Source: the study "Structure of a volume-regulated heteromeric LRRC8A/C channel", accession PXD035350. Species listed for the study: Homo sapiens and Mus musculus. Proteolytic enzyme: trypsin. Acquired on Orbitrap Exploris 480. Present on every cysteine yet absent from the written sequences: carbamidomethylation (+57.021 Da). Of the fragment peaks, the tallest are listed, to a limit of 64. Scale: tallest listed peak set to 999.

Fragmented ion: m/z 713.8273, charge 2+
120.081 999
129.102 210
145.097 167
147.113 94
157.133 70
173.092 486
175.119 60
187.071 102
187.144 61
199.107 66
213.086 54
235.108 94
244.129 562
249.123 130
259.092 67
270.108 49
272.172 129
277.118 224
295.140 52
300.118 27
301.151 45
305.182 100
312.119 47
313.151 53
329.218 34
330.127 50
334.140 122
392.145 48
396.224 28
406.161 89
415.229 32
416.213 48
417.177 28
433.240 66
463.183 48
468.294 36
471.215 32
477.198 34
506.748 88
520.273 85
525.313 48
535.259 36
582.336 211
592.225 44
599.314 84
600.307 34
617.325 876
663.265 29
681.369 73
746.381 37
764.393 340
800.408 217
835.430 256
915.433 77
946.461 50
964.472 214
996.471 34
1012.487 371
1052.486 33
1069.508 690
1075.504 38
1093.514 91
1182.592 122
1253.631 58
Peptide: ADFEEAFPSQGTK, 0.99
Chemical formula: C63H91N15O23 | Intensity explained: 54% | Bond coverage: 10 of 12 | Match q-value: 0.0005 | Order taken from the database: A1-D2, G11-T12
Annotated peaks: 120.08 F immonium, 129.10 y1-H2O+, 147.11 y1+, 187.07 b2+, 249.12 FE-CO internal, 259.09 EE internal, 277.12 FE internal, 295.14 PSQ-H2O internal, 305.18 y3+, 312.12 EEA-H2O internal, 313.15 PSQ internal, 330.13 EEA internal, 334.14 b3+, 392.15 DFE internal, 406.16 FEE internal, 415.23 y4-H2O+, 416.21 y4-NH3+, 433.24 y4+, 463.18 b4+, 477.20 FEEA internal, 520.27 y5+, 592.23 b5+, 599.31 y6-H2O+, 617.33 y6+, 663.27 b6+, 746.38 y7-H2O+, 764.39 y7+, 835.43 y8+, 946.46 y9-H2O+, 964.47 y9+, 1075.50 y10-H2O+, 1093.51 y10+